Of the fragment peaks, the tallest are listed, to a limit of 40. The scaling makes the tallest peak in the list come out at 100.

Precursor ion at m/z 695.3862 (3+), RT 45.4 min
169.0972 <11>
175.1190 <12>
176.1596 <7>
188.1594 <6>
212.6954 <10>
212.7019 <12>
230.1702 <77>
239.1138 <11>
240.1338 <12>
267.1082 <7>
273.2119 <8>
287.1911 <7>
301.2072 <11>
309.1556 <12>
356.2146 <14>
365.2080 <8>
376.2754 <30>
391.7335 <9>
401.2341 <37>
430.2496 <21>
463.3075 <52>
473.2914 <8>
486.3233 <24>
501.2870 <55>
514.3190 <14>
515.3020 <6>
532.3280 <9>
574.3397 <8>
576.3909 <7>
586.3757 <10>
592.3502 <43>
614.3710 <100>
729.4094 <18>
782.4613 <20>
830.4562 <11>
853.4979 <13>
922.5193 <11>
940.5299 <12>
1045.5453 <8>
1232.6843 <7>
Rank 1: (tmt)-AEALPAASVSQTHESK(tmt)
Confidence: 99%
Next best: nothing close
Mass error: +2.5 ppm; Intensity explained: 74%; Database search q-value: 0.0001; Protein: WASH complex subunit 2 (Washc2, Q6PGL7); Protein positions: 489-504; Protein's organism: Mus musculus; Observed mass: 2083.137 Da
Explained peaks:
ion	m/z
internal PA	169.10
intact tag	230.17
internal TH	239.11
internal PAA	240.13
internal HE	267.11
a1	273.21
b1	301.21
y4++	365.21
y1	376.28
b2	430.25
y2	463.31
a3	473.29
b3	501.29
y3-H2O	574.34
a4	586.38
y3	592.35
b4	614.37
y4	729.41
b6	782.46
y5	830.46
b7	853.50
b8-H2O	922.52
b8	940.53
y7	1045.55

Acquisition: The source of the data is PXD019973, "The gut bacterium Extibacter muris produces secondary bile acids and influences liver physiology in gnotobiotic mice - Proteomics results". Taxonomy: Mus musculus. Sample details: material: liver. Protein cleavage by trypsin. Mass spectrometer: Q Exactive HF.